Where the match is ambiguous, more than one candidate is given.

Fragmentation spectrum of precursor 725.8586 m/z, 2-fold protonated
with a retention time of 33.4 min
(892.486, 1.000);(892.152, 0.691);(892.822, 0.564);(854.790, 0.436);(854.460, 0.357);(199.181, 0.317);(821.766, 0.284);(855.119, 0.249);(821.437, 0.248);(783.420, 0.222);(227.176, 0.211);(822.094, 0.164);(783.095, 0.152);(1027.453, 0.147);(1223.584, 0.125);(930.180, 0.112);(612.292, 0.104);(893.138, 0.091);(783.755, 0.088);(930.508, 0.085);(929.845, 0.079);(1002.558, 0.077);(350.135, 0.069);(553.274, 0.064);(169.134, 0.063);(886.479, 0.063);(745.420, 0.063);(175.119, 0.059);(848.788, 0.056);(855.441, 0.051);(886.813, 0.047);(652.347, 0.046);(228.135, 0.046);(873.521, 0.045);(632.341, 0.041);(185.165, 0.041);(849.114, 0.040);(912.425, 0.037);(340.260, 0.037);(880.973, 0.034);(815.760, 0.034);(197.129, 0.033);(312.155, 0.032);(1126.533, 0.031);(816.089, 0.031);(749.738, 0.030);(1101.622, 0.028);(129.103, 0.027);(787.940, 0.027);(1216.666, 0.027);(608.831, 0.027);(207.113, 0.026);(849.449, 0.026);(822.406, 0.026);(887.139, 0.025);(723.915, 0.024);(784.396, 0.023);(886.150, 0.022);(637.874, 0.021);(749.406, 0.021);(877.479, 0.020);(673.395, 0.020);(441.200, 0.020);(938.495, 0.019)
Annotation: 175.119 (y1 +R), 553.274 (y5), 652.347 (y6 +V), 912.425 (y8 +EM), 1027.453 (y9 +D), 1126.533 (y10 +V), 1223.584 (y11 +P), 612.292 (y11^2+), 228.135 (b2 +LN)
Match: LNPVDEMVASYGR
ID confidence: 90%
Formula: C62H99N17O21S
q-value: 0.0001
Neutral mass: 1449.703 Da
Order not fixed by the main ion series: L1-N2, E6-M7, A9-G12

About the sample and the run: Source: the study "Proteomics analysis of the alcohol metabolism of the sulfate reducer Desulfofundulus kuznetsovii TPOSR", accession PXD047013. The specimen is from Desulfofundulus sp. TPOSR. The sample: strain: TPOSR (DSM 110707); genome: GCF_011393055.1; material: cells; treatment: lactate (20 mM) as electron donor; time: mid-exponential phase. Protein cleavage by trypsin. Fragmentation by HCD; spectra measured on Orbitrap Exploris 480.